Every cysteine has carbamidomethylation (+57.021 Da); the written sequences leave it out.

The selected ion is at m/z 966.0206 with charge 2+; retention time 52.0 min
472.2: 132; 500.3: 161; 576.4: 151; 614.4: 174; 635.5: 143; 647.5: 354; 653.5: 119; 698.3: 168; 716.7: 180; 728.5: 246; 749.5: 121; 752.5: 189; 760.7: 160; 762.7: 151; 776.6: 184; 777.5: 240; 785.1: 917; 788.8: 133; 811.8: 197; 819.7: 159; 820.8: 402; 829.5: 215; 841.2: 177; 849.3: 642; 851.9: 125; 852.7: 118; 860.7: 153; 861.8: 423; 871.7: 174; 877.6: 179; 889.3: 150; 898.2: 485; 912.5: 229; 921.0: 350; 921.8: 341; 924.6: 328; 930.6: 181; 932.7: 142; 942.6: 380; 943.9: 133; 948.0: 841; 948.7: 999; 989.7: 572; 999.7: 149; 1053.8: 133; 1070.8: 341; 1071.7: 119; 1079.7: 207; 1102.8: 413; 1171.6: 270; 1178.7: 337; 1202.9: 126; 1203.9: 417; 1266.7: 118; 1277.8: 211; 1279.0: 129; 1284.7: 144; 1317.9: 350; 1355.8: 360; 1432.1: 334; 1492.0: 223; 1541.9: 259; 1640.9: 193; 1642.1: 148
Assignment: AYGAHNNTLGATLAGEVK[Label:13C(6)15N(2)]K[Label:13C(6)15N(2)] 99%
Mods: a heavy SILAC label on K18 and a heavy SILAC label on K19
Formula: C71[13C]12H135N21[15N]4O27
Calculated mass: 1930.0243 Da
Error: +1.2 ppm
Matched intensity: 54%
Cleavages seen: 17 of 18
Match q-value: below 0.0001
Observed mass: 1930.027 Da
Residues the ladder does not order: G15-E16
Fragment assignments:
  500.3 b5
  576.4 y5
  614.4 b6
  647.5 y6
  716.7 y14++
  728.5 b7
  760.7 y7
  785.1 y15++
  820.8 y16++
  829.5 b8
  849.3 y17++
  861.8 y8
  889.3 b18++
  924.6 b9-H2O
  930.6 y18++
  932.7 y9
  942.6 b9
  989.7 y10
  999.7 b10
  1070.8 b11
  1071.7 b11 iso1
  1102.8 y11
  1171.6 b12
  1203.9 y12
  1266.7 b13-H2O
  1284.7 b13
  1317.9 y13
  1355.8 b14
  1432.1 y14
  1541.9 b16
  1640.9 b17

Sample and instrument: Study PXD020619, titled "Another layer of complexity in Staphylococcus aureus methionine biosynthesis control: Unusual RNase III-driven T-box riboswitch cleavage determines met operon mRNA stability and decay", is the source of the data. In terms of species, the sample is from Staphylococcus aureus subsp. aureus str. Newman. Protease: trypsin. How were the ions fragmented? By CID. The fragment scans are low resolution (about ±0.5 m/z).